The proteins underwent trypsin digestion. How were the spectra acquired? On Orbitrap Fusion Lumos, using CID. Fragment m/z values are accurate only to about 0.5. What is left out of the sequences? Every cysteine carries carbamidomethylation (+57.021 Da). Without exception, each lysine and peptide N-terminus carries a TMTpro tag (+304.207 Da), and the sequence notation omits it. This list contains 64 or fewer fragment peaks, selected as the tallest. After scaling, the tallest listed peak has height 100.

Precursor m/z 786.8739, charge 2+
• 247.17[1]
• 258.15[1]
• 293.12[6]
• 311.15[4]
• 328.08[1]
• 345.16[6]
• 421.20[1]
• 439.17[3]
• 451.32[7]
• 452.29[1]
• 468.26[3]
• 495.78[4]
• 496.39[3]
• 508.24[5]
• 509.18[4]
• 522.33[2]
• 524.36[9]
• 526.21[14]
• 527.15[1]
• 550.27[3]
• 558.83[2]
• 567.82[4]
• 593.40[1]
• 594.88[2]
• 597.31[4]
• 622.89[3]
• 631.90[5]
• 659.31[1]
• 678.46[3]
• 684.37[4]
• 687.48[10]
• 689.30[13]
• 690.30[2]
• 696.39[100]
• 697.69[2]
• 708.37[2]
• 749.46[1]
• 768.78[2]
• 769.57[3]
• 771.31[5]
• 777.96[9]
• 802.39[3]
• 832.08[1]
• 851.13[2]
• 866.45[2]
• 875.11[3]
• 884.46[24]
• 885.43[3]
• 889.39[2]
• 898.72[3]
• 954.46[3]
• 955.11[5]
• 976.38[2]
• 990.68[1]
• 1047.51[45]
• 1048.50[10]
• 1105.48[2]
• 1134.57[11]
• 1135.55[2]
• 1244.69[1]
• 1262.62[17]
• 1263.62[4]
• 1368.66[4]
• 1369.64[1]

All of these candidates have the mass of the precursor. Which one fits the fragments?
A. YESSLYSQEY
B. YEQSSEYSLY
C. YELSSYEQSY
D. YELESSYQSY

Chosen: A (YESSLYSQEY). Matches (b and y ions) = 16 for A, 4 for B, 8 for C and 4 for D.

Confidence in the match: secure, 99%
Labelled peaks: 293.12 (y2-H2O) | 311.15 (y2) | 439.17 (y3) | 468.26 (b1) | 508.24 (y4-H2O) | 526.21 (y4) | 527.15 (y4 isotope) | 597.31 (b2) | 684.37 (b3) | 689.30 (y5) | 690.30 (y5 isotope) | 771.31 (b4) | 777.96 (precursor-H2O 2+) | 802.39 (y6) | 866.45 (b5-H2O) | 884.46 (b5) | 885.43 (b5 isotope) | 976.38 (y8) | 1047.51 (b6) | 1048.50 (b6 isotope) | 1134.57 (b7) | 1135.55 (b7 isotope) | 1262.62 (b8) | 1263.62 (b8 isotope)